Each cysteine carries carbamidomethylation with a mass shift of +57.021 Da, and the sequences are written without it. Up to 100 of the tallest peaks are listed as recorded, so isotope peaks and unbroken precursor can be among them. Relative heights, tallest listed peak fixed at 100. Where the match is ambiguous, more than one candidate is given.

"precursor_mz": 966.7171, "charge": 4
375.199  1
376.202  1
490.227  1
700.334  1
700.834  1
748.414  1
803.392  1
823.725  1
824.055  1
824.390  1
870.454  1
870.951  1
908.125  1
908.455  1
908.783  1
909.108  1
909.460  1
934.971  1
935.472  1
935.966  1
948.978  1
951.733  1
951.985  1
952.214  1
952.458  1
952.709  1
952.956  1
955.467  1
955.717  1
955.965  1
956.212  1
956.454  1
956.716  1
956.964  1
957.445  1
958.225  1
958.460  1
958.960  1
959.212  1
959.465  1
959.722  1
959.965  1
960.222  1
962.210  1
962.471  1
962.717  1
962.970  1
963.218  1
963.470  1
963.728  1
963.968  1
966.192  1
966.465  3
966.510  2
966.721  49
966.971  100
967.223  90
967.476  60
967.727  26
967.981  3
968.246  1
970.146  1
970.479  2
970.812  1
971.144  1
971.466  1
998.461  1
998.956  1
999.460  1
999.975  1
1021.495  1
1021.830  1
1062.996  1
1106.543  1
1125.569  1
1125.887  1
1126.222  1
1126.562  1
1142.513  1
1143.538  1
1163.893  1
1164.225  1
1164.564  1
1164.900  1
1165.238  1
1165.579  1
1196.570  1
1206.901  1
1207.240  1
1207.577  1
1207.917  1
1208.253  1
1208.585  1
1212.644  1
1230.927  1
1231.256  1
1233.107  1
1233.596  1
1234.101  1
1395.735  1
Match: SREGGGPVTDGETRPGVPMDESTRPGVPIEALEDEAR
Match confidence: 90%
Mods: none; Precursor mass error: +0.0 ppm; Share of listed intensity explained: 87%; Bond coverage: 11 of 36; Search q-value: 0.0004; From protein: Serine/threonine protein kinase (MXAN_6570, Q1CY31); Protein positions: 401-437; Precursor neutral mass: 3862.839 Da
Fragment ions: y3 (375.199), y3 isotope (376.202), y4 (490.227), b14^2 (700.334), b14^2 isotope (700.834), y7 (803.392), b24^3 (823.725), b24^3 isotope (824.055), b24^3 2nd isotope (824.390), y16^2 (870.454), y16^2 isotope (870.951), y25^3 (908.125), y25^3 isotope (908.455), y25^3 2nd isotope (908.783), y17^2 (934.971), y17^2 isotope (935.472), y17^2 2nd isotope (935.966), b10 (956.454), parent-18^4 (962.210), parent-17^4 (962.471), parent-17^4 isotope (962.717), parent-17^4 2nd isotope (962.970), parent-17^4 3rd isotope (963.218), parent^4 (966.721), parent^4 isotope (966.971), parent^4 2nd isotope (967.223), parent^4 3rd isotope (967.476), y27^3 (970.146), y27^3 isotope (970.479), y27^3 2nd isotope (970.812), y27^3 3rd isotope (971.144), b20^2 (998.461), b20^2 isotope (998.956), b20^2 2nd isotope (999.460), b21^2 (1062.996), y20^2 (1106.543), b33^3 (1125.569), b12 (1142.513), b34^3 (1163.893), b34^3 isotope (1164.225), b34^3 2nd isotope (1164.564), b34^3 3rd isotope (1164.900), b35^3 (1206.901), b35^3 isotope (1207.240), b35^3 2nd isotope (1207.577), b35^3 3rd isotope (1207.917), y23^2 (1233.107), y13 (1395.735)

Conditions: The biological source of the sample is Myxococcus xanthus DK 1622. The sample: strain: DK1622 background; material: cells. Proteins were cut into peptides with trypsin. Instrument: Orbitrap Exploris 480; fragmentation: HCD.